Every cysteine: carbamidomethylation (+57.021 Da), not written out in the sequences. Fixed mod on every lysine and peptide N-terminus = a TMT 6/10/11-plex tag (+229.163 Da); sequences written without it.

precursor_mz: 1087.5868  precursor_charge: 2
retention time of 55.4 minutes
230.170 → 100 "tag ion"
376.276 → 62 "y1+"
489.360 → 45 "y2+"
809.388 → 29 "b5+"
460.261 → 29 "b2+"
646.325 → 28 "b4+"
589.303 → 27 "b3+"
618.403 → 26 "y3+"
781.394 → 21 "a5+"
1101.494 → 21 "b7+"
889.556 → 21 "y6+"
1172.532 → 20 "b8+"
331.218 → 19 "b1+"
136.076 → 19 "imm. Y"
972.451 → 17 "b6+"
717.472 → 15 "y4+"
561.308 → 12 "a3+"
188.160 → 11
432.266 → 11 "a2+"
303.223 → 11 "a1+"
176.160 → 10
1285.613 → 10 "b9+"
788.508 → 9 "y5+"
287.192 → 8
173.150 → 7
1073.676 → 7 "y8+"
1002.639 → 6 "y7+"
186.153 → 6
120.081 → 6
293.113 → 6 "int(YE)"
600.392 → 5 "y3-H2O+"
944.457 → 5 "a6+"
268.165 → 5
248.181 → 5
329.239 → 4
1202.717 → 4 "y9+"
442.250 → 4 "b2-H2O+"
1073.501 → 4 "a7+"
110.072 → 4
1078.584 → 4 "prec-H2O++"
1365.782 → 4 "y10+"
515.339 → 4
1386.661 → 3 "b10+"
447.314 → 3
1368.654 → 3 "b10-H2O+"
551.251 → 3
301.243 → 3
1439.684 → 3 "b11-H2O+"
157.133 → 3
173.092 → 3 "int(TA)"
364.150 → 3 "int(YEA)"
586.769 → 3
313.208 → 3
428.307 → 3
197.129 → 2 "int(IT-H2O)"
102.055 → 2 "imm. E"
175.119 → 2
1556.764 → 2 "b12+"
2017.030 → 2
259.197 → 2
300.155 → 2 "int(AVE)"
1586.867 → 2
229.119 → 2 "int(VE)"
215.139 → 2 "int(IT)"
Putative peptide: TEEGYYEAITAVELK (confident)
Modified residues: only the fixed ones
Explained intensity: 86%
Cleavages seen: 14 of 14
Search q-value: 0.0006
Taxon: Mus musculus
Neutral mass: 2173.159 Da
Stretches of unproven order: none

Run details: The specimen is from Mus musculus. The sample: strain: C57BL/6 background; material: tibialis anterior muscle; health: mixed: healthy and Duchenne muscular dystrophy models; time: 80 weeks of age; multiplexed genotypes: wild type, mdx, mdx52 (3 mice each); fraction: IEF fraction 23. Cleavage enzyme: trypsin. Measured on Q Exactive (HCD).